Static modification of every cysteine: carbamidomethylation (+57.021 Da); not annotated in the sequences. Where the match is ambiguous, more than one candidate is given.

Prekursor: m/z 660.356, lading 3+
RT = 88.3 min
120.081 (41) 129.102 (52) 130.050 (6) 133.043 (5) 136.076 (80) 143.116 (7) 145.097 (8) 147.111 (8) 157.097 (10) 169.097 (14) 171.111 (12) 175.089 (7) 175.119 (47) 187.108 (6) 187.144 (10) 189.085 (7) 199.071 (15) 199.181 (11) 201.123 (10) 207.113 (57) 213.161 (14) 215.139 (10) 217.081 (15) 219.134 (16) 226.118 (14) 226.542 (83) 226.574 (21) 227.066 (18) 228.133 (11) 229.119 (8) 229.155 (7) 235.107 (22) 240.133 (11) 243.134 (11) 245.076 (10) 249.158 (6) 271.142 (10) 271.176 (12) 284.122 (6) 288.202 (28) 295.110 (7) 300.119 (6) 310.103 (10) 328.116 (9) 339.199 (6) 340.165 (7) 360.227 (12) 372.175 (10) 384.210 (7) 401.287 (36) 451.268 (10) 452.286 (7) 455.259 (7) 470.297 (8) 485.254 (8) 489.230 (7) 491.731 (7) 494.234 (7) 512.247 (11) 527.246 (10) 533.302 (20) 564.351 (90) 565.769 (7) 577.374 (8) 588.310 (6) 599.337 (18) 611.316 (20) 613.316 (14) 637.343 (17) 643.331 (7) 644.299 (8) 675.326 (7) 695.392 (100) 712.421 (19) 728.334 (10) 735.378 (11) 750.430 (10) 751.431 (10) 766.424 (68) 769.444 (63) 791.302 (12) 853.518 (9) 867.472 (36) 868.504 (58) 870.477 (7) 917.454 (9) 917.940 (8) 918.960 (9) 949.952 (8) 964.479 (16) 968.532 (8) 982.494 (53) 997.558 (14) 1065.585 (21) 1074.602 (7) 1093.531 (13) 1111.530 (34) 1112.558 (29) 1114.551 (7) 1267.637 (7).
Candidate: KVLEELGVEDTAMYLLR
P(correct): 0.99
Mods: none | Elemental formula: C88H147N21O28S | Explained intensity: 57% | Backbone bonds with an ion: 13 of 16 | Protein's organism: Fervidobacterium changbaicum | Neutral mass: 1978.046 Da | Order not fixed by the main ion series: K1-E4
Marked peaks: y5 695.392; y4 564.351; immonium Y 136.076; y6 766.424; b7 769.444; b8 868.504; y8 982.494; int. GV-CO 129.102; y1 175.119; y3 401.287; y7 867.472; y9 1111.530; y2 288.202; b6 712.421; int. ED-H2O 227.066; b5 599.337; y8-H2O 964.479; int. DT-H2O 199.071; int. DT 217.081; b9 997.558; int. VL 213.161; y9-H2O 1093.531; int. LG 171.111; y2-NH3 271.176; int. LE 243.134; int. VE-CO 201.123; int. LEE 372.175; b7-H2O 751.431; int. LE-CO 215.139; int. GV 157.097; int. ED 245.076; y16-NH3(2+) 917.454; b4 470.297; int. VE 229.119; int. MY 295.110; y11 1267.637; b4-H2O 452.286; int. DT-CO 189.085

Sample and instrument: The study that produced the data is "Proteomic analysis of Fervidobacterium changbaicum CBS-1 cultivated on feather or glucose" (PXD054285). The sample was sourced from Fervidobacterium changbaicum. Sample conditions: strain: CBS-1; genome: CP026721. Cleavage enzyme: trypsin. Mass spectrometer: Orbitrap Exploris 480.